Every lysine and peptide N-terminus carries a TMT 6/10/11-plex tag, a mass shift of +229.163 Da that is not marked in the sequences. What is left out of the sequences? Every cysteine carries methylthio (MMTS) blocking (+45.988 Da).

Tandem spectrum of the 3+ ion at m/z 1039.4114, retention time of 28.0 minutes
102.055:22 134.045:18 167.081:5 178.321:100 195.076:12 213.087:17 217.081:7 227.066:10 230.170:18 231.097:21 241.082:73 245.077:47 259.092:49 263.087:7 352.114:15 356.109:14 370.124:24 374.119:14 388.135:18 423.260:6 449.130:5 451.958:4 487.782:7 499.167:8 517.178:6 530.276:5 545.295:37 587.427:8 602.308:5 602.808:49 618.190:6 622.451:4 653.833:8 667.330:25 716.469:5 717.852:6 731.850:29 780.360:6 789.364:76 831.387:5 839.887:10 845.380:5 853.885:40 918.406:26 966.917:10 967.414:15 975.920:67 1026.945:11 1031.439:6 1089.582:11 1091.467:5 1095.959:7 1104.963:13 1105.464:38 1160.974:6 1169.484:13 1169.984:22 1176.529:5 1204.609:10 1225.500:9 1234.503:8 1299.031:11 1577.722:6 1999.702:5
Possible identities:
1. KEEEDDEEDEEDEEEEEEEED | 0.99
Modifications: only the fixed ones
Chemical formula: C117[13C]8H184N24[15N]2O66
Precursor error: +2.4 ppm
Matched intensity: 71%
Bonds covered: 16 of 20
Species: Mus musculus
Precursor neutral mass: 3115.212 Da
Peptide ends: one end was not made by the enzyme
Residues whose order the peaks leave open: none
Peak labels:
mz,ion
102.055,Imm-E
134.045,y1
230.170,cleaved tag
231.097,internal-EE-28
241.082,internal-EE-18
245.077,y2-18
259.092,internal-EE
263.087,y2
370.124,internal-EEE-18
374.119,y3-18
388.135,internal-EEE
423.260,b3^2
487.782,b4^2
517.178,internal-EEEE
545.295,b5^2
587.427,b1
602.808,b6^2
667.330,b7^2
716.469,b2
731.850,b8^2
780.360,b9-18^2
789.364,b9^2
853.885,b10^2
918.406,b11^2
966.917,b12-18^2
967.414,b12-17^2
975.920,b12^2
1031.439,b13-18^2
1089.582,b5
1095.959,b14-18^2
1104.963,b14^2
1160.974,b15-17^2
1169.484,b15^2
1169.984,b15^2 M+1
1204.609,b6
1225.500,b16-17^2
1577.722,b9

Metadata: The sample material stems from Mus musculus. Tissue proteins extracted, trypsin digested, TMT 10-plex labeled and pooled; acetyl-lysine immunoaffinity enrichment, then TiO2 phosphopeptide enrichment of flow-through; 2D nanoLC-MS/MS on Dionex UltiMate 3000 with Orbitrap Fusion Lumos, MS2 quantification. Experimental condition: strain: C57BL/6J; material: quadriceps muscle; extract: TiO2 phosphopeptide enrichment (acetyl-lysine flow-through); sex: female; mixed groups: young, aged, aged + Corylin, pooled reference. The digestion used trypsin. What were the spectra measured on? Orbitrap Fusion Lumos.